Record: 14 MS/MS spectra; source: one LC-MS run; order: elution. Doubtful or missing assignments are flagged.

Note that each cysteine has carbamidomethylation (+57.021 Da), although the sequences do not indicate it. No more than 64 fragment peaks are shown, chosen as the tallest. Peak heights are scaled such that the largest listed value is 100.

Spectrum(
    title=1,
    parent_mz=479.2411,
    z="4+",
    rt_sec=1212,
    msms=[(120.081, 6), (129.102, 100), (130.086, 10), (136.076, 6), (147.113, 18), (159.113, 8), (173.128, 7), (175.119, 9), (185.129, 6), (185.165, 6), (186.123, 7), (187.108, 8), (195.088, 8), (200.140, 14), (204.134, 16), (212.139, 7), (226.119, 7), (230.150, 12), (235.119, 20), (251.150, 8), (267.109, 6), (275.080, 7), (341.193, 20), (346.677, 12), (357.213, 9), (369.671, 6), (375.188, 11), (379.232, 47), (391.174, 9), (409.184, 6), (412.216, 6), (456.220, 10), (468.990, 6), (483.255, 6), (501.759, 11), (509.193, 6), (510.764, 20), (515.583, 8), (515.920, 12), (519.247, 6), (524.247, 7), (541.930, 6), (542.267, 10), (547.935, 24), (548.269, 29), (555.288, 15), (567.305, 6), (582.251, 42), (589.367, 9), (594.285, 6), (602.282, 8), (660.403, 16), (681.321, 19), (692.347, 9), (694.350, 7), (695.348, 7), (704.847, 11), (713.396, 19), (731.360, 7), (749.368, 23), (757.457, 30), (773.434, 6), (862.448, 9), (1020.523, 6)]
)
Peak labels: 147.113 y1; 204.134 y2; 341.193 y3; 456.220 y4; 555.288 y5; 692.347 y6; 346.677 y6^2; 749.368 y7; 375.188 y7^2; 862.448 y8; 1020.523 y10; 510.764 y10^2; 567.305 y11^2; 515.583 y14^3; 547.935 y15^3; 391.174 b6^2; 129.102 y1-H2O; 130.086 y1-NH3; 186.123 y2-H2O; 187.108 y2-NH3; 731.360 y7-H2O; 501.759 y10-H2O^2; 409.184 GHVD internal; 509.193 PHCN internal; 515.920 y14^3 13C; 548.269 y15^3 13C
Proposed peptide: (carb)-TKPHCNIGTIGHVDHGK (uncertain)

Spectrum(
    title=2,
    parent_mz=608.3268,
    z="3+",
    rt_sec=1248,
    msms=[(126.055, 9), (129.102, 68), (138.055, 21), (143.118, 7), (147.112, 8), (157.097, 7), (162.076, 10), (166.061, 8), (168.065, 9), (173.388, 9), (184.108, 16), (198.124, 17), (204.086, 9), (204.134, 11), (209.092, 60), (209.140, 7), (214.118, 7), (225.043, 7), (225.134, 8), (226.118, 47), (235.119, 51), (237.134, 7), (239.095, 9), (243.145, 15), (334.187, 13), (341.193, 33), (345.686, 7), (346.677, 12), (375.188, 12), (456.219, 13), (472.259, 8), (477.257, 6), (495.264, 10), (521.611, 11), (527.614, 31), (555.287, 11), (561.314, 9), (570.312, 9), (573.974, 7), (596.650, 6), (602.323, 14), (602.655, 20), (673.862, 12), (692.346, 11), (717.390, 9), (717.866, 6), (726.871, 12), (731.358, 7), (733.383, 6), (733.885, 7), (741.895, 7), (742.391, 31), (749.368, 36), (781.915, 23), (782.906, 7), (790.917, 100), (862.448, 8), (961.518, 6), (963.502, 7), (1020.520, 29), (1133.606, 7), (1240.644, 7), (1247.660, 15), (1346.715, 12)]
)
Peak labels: none
Proposed peptide: unidentified

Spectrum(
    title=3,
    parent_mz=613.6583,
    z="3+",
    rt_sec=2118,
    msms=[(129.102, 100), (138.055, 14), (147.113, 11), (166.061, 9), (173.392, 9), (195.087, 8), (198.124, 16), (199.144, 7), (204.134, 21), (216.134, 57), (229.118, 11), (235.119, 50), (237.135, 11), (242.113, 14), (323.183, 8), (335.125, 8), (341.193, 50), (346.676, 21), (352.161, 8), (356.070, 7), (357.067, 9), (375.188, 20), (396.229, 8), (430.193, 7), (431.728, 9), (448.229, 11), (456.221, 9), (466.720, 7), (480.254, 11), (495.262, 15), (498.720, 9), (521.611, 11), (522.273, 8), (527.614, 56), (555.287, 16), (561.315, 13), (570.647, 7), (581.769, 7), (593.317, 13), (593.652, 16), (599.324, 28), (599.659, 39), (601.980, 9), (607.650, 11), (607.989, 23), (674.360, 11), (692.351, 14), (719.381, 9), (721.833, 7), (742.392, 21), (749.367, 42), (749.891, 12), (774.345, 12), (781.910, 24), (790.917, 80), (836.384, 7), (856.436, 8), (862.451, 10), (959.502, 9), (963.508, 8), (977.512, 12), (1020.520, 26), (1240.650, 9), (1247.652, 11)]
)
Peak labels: 147.113 y1; 204.134 y2; 341.193 y3; 456.221 y4; 555.287 y5; 692.351 y6; 346.676 y6^2; 749.367 y7; 375.188 y7^2; 862.451 y8; 431.728 y8^2; 963.508 y9; 1020.520 y10; 1247.652 y12; 742.392 y14^2; 495.262 y14^3; 790.917 y15^2; 527.614 y15^3; 977.512 b9; 749.891 b14^2; 129.102 y1-H2O; 323.183 y3-H2O; 781.910 y15-H2O^2; 242.113 b2-NH3; 959.502 b9-H2O; 480.254 b9-H2O^2; 607.650 p-H2O^3; 607.989 p-NH3^3; 195.087 GH internal; 235.119 PH internal; 237.135 HV internal; 352.161 HVD internal; 448.229 PHVN internal; 561.315 PHVNI internal
Proposed peptide: (carb)-SKPHVNIGTIGHVDHGK (favoured)

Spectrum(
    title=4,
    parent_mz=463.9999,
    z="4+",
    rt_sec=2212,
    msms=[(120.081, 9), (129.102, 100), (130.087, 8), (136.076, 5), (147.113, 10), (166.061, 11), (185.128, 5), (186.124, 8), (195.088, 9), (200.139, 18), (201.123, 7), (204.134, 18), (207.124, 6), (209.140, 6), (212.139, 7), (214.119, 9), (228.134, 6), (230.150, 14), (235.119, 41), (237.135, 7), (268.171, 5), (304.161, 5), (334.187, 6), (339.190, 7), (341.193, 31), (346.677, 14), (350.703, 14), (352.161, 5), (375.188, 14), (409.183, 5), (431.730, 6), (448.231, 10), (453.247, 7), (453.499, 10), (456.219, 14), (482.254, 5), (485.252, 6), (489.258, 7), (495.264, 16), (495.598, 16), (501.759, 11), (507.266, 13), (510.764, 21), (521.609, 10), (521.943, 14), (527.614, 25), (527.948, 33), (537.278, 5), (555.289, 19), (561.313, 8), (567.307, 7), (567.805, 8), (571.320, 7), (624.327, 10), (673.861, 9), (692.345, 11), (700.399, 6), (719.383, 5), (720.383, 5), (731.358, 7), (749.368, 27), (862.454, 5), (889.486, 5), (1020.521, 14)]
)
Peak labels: 147.113 y1; 204.134 y2; 341.193 y3; 456.219 y4; 555.289 y5; 692.345 y6; 346.677 y6^2; 749.368 y7; 375.188 y7^2; 862.454 y8; 431.730 y8^2; 482.254 y9^2; 1020.521 y10; 510.764 y10^2; 567.307 y11^2; 624.327 y12^2; 673.861 y13^2; 495.264 y14^3; 527.614 y15^3; 507.266 b4; 720.383 b6; 129.102 y1-H2O; 130.087 y1-NH3; 186.124 y2-H2O; 537.278 y5-H2O; 731.358 y7-H2O; 501.759 y10-H2O^2; 489.258 b4-H2O; 195.088 GH internal; 200.139 NI-CO internal; 207.124 PH-CO internal; 209.140 HV-CO internal; 214.119 VN internal; 228.134 NI internal; 235.119 PH internal; 237.135 HV internal; 334.187 PHV internal; 352.161 HVD internal; 409.183 GHVD internal; 448.231 PHVN internal; 561.313 PHVNI internal; 495.598 y14^3 13C; 527.948 y15^3 13C; 567.805 y11^2 13C
Proposed peptide: (carb)-TKPHVNIGTIGHVDHGK (favoured)

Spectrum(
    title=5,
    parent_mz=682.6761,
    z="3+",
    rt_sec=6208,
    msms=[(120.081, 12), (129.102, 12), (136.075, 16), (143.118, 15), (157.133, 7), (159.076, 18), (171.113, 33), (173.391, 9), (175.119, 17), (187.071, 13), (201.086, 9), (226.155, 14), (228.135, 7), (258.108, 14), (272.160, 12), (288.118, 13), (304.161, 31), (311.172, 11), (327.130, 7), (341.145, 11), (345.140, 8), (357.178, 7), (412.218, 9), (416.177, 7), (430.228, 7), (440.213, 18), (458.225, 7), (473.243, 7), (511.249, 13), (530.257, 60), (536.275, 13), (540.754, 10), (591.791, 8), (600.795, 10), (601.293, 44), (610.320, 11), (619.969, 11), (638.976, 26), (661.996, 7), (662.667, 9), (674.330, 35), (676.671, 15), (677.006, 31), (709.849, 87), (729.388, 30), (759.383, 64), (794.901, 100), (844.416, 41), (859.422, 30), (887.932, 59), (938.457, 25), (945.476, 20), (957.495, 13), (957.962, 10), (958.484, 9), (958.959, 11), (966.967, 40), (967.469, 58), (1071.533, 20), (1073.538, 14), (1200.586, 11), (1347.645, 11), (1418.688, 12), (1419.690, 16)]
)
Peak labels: 175.119 y1; 304.161 y2; 530.257 y4; 601.293 y5; 729.388 y6; 844.416 y7; 957.495 y8; 1071.533 y9; 536.275 y9^2; 1200.586 y10; 600.795 y10^2; 1347.645 y11; 674.330 y11^2; 171.113 b2; 228.135 b3; 416.177 y3-NH3; 591.791 y10-H2O^2; 143.118 a2; 357.178 ENI internal; 412.218 DKAP internal; 120.081 Imm-F
Proposed peptide: VAGNAAVDFENIDKAPEER isolated at M+1 (probable)
Bonds covered: 12 of 18

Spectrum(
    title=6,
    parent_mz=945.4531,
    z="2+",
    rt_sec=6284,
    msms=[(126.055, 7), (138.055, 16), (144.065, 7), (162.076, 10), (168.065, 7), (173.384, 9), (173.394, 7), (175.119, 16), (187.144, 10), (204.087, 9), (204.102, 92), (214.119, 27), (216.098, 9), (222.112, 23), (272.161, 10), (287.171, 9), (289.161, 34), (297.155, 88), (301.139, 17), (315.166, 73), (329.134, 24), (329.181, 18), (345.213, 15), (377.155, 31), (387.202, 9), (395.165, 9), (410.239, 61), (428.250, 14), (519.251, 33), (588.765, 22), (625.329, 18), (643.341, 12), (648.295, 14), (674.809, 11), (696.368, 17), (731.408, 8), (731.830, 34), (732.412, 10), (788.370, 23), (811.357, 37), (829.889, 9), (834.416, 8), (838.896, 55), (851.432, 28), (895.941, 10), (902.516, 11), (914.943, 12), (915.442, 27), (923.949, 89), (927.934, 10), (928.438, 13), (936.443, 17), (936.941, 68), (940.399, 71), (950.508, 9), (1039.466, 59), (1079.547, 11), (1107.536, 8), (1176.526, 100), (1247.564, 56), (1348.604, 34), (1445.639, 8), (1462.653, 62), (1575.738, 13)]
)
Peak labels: 175.119 y1; 289.161 y2; 519.251 y4; 648.295 y5; 811.357 y6; 940.399 y7; 1039.466 y8; 1176.526 y9; 588.765 y9^2; 1247.564 y10; 1348.604 y11; 674.809 y11^2; 1462.653 y12; 731.830 y12^2; 1575.738 y13; 788.370 y13^2; 838.896 y14^2; 214.119 b2; 315.166 b3; 428.250 b4; 643.341 b6; 851.432 b8; 950.508 b9; 1079.547 b10; 1445.639 y12-NH3; 829.889 y14-H2O^2; 297.155 b3-H2O; 410.239 b4-H2O; 625.329 b6-H2O; 696.368 b7-H2O; 834.416 b8-NH3; 287.171 a3; 936.443 p-H2O^2; 936.941 p-NH3^2; 216.098 NT internal; 329.181 TIN internal
Proposed peptide: (carb)-GITINTAHVEYETENR (probable)
Bonds covered: 13 of 15

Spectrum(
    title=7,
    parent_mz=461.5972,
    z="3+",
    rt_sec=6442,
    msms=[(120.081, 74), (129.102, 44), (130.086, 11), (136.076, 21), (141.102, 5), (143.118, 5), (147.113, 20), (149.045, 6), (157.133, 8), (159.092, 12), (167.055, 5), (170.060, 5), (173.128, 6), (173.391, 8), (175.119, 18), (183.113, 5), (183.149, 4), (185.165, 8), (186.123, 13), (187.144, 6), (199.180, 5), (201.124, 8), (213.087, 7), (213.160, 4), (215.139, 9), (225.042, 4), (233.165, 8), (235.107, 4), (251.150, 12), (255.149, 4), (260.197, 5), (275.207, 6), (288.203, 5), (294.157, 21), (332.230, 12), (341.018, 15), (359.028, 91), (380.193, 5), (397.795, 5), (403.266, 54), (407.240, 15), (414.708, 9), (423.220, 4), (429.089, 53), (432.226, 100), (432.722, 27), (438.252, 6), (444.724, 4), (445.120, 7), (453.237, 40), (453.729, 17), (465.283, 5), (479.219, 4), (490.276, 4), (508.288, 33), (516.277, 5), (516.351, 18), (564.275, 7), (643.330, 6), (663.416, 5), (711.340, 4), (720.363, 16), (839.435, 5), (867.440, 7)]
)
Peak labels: 147.113 y1; 275.207 y2; 332.230 y3; 403.266 y4; 516.351 y5; 663.416 y6; 438.252 y8^2; 294.157 b2; 407.240 b3; 508.288 b4; 720.363 b6; 867.440 b7; 130.086 y1-NH3; 490.276 b4-H2O; 129.102 a1; 120.081 Imm-F
Proposed peptide: (carb)-IHLTPDFIAGKK (probable)
Bonds covered: 9 of 11

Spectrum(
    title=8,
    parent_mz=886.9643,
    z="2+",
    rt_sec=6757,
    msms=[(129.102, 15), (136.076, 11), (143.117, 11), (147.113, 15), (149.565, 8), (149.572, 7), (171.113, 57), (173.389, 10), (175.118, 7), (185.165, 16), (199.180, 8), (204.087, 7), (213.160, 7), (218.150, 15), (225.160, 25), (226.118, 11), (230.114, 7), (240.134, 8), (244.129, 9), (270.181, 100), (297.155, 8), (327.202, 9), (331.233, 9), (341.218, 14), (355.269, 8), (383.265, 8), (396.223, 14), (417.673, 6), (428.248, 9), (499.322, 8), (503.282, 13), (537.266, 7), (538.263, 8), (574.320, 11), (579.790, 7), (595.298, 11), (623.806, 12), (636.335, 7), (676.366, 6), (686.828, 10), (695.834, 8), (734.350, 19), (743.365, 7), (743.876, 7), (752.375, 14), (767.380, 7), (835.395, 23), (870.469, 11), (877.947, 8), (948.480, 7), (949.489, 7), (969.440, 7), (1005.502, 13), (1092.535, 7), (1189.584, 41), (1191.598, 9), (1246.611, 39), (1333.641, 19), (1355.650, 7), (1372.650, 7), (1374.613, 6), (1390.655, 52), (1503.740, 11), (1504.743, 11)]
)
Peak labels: 147.113 y1; 218.150 y2; 331.233 y3; 503.282 y5; 574.320 y6; 734.350 y7; 835.395 y8; 948.480 y9; 1005.502 y10; 1189.584 y12; 595.298 y12^2; 1246.611 y13; 623.806 y13^2; 1333.641 y14; 1390.655 y15; 695.834 y15^2; 1503.740 y16; 752.375 y16^2; 171.113 b2; 270.181 b3; 383.265 b4; 129.102 y1-H2O; 428.248 y4-H2O; 1372.650 y15-H2O; 686.828 y15-H2O^2; 743.365 y16-H2O^2; 143.117 a2; 355.269 a4; 185.165 VI-CO internal; 213.160 VI internal; 341.218 AVIG internal; 949.489 y9 13C; 1504.743 y16 13C
Proposed peptide: VAVIGSGP(ox)AGLTCAGDLAK (uncertain)

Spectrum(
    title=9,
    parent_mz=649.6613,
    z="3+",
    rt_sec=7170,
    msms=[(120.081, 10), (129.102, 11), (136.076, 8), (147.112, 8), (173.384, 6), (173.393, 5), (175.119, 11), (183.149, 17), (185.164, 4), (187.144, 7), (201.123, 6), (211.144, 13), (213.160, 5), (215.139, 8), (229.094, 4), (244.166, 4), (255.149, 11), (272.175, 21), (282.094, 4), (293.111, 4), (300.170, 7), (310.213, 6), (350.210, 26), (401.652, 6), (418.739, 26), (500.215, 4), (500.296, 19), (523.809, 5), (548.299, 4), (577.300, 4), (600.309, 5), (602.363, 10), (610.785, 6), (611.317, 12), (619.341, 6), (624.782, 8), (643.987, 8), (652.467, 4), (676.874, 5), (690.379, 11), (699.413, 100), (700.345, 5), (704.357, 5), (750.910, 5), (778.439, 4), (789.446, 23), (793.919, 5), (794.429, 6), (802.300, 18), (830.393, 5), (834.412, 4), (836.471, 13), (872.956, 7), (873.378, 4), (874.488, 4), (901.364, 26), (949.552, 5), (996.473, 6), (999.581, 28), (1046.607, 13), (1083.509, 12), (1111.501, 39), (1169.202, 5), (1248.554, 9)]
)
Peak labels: none
Proposed peptide: no reliable match

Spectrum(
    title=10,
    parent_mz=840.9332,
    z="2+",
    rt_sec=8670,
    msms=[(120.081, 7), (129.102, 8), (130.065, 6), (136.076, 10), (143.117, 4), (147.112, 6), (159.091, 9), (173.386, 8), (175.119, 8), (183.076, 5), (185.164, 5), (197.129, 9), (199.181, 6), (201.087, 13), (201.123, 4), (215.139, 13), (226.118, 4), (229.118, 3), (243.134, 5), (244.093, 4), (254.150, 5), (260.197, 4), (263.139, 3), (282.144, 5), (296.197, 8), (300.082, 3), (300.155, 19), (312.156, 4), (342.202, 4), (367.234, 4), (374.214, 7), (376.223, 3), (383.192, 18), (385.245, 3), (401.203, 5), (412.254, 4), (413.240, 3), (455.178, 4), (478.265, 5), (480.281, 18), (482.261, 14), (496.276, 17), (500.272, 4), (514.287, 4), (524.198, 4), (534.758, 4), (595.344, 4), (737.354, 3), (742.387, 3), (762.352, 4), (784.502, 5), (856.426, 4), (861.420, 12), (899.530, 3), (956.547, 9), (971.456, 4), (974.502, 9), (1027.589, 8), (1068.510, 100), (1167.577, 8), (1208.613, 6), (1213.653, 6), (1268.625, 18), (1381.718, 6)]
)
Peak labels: 175.119 y1; 374.214 y3; 737.354 y6; 971.456 y8; 1068.510 y9; 534.758 y9^2; 1167.577 y10; 1268.625 y11; 1381.718 y12; 201.087 b2; 300.155 b3; 413.240 b4; 514.287 b5; 183.076 b2-H2O; 282.144 b3-H2O; 496.276 b5-H2O; 595.344 b6-H2O; 385.245 a4; 197.129 VP internal; 201.123 TV internal; 215.139 IT internal; 120.081 Imm-F; 136.076 Imm-Y
Proposed peptide: EAVITVPAYFTDAQR (secure)
Bonds covered: 9 of 14

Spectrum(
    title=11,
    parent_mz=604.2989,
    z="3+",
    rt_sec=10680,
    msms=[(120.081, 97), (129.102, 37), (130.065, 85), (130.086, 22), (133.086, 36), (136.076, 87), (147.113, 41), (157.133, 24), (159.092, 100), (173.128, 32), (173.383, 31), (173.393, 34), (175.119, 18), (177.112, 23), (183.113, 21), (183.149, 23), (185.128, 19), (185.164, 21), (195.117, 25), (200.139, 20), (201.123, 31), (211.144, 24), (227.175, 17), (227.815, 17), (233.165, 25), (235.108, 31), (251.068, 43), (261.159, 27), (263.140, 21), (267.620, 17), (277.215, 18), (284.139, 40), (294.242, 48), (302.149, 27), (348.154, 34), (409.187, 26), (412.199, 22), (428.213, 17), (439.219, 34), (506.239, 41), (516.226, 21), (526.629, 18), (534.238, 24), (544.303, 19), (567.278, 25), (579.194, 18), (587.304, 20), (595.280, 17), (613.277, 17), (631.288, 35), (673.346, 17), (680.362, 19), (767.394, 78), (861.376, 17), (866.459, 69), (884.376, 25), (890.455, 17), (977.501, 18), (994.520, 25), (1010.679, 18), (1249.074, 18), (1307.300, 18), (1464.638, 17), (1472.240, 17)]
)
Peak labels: 147.113 y1; 439.219 y3; 567.278 y4; 284.139 y4^2; 680.362 y5; 767.394 y6; 866.459 y7; 994.520 y8; 348.154 b3; 534.238 b4; 631.288 b5; 129.102 y1-H2O; 130.086 y1-NH3; 977.501 y8-NH3; 516.226 b4-H2O; 613.277 b5-H2O; 506.239 a4; 412.199 PWQ internal; 136.076 Imm-Y; 159.092 Imm-W
Proposed peptide: PYSWPWQVSLQYEK (secure)
Bonds covered: 10 of 13

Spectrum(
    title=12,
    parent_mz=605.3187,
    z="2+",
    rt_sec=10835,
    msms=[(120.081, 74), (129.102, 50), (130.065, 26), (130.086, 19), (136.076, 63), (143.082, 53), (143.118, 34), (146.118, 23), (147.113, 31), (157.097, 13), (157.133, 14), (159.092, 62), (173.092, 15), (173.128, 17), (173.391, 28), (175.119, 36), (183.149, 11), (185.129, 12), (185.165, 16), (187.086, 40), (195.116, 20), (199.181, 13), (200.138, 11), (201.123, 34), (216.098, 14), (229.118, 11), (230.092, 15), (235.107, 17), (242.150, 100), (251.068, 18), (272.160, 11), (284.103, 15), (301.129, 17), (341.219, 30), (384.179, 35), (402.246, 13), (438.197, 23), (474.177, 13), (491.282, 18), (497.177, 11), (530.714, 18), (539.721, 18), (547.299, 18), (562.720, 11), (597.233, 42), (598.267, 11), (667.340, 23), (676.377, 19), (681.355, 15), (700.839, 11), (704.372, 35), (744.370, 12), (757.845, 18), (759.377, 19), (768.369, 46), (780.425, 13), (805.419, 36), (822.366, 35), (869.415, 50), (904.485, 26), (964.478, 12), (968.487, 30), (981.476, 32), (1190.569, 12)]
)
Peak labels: 175.119 y1; 598.267 y4; 768.369 y6; 869.415 y7; 968.487 y8; 143.082 b1; 242.150 b2; 341.219 b3; 704.372 y6-CH4SO; 805.419 y7-CH4SO; 904.485 y8-CH4SO; 272.160 TGI internal; 120.081 Imm-F
Proposed peptide: (carb)-VVVTGIEM(ox)FR (probable)
Bonds covered: 6 of 9

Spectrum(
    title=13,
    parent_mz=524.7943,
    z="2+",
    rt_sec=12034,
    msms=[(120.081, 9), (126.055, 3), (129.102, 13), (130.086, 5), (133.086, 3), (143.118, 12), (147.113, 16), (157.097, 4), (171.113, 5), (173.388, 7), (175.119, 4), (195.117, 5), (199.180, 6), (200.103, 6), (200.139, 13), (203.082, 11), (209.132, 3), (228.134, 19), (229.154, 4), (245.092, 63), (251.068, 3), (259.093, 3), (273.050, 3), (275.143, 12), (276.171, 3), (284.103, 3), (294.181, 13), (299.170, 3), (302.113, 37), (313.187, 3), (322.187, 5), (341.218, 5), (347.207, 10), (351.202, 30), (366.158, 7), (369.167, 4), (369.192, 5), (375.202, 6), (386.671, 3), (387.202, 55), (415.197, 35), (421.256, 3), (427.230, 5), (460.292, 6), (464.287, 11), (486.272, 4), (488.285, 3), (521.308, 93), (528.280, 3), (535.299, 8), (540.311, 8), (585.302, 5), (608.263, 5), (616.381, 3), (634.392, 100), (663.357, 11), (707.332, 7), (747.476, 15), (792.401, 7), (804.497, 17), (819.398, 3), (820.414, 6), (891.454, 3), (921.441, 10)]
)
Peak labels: 147.113 y1; 294.181 y2; 351.202 y3; 464.287 y4; 521.308 y5; 634.392 y6; 747.476 y7; 804.497 y8; 245.092 b2; 302.113 b3; 415.197 b4; 528.280 b5; 585.302 b6; 129.102 y1-H2O; 130.086 y1-NH3; 276.171 y2-H2O; 284.103 b3-H2O; 387.202 a4; 143.118 GI-CO internal; 171.113 GI internal; 228.134 GLG internal; 341.218 GILG internal; 375.202 GLGF internal; 120.081 Imm-F
Proposed peptide: FD(-h2o)GILGLGFK (probable)
Bonds covered: 8 of 9

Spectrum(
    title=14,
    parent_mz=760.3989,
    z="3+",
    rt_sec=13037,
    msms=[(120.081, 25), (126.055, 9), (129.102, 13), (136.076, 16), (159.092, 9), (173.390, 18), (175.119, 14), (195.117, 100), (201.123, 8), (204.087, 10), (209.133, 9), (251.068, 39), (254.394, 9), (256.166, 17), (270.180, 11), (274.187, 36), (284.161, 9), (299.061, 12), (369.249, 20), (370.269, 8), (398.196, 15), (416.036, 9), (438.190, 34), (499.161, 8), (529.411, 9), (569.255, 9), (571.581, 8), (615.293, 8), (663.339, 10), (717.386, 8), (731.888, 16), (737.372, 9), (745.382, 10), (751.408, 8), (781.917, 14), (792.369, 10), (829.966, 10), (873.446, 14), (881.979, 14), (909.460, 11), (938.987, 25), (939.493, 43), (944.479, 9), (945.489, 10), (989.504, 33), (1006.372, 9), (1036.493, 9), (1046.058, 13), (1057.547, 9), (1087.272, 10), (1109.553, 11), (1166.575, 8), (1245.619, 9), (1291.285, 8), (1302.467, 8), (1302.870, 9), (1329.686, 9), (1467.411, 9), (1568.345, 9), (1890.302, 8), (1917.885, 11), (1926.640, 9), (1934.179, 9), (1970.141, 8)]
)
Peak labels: 175.119 y1; 274.187 y2; 745.382 y7; 873.446 y8; 944.479 y9; 1057.547 y10; 938.987 y19^2; 989.504 y20^2; 1046.058 y21^2; 1109.553 b12; 284.161 b3-H2O; 939.493 y19^2 13C; 945.489 y9 13C
Proposed peptide: STLTDSLVAAAGIIAQEVAGDVR with a sodium ion in place of a proton (+21.982 Da); the site is not settled (uncertain)

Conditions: Label-free metaproteomics of stool microbes from healthy volunteers and ulcerative colitis patients, run in parallel with 16S rRNA sequencing, to find proteins differing between the groups. A subset of samples was also enriched with a biotinylated fluorophosphonate probe to profile active serine hydrolases. Sample conditions: organism: human gut microbiota; material: fecal microbes (stool). Proteins were proteolysed with trypsin. Instrument and fragmentation method: Orbitrap Fusion, HCD.